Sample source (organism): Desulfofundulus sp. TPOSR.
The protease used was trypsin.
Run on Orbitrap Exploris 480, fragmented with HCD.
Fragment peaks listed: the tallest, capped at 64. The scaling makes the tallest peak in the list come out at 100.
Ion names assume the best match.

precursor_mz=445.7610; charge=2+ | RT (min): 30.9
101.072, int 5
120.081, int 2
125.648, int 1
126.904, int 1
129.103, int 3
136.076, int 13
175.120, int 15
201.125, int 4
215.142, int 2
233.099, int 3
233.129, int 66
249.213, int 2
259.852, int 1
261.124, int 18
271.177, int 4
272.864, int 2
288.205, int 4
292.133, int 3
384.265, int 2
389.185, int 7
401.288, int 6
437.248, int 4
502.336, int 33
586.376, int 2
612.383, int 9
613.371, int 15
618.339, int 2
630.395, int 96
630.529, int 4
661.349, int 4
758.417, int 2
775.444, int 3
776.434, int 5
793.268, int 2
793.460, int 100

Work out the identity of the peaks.
101.072 Imm-Q
136.076 Imm-Y
175.120 y1
233.129 a2
261.124 b2
271.177 y2-NH3
288.205 y2
292.133 internal YQ
384.265 y3-NH3
389.185 b3
401.288 y3
437.248 parent-NH3²⁺
502.336 y4
612.383 y5-H2O
613.371 y5-NH3
630.395 y5
775.444 y6-H2O
776.434 y6-NH3
793.460 y6

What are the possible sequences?
* PYQTLIR (confidence 99%)

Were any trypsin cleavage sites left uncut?
It has none.

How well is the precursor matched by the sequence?
The error is +5.9 ppm, given a calculated m/z of 445.7584.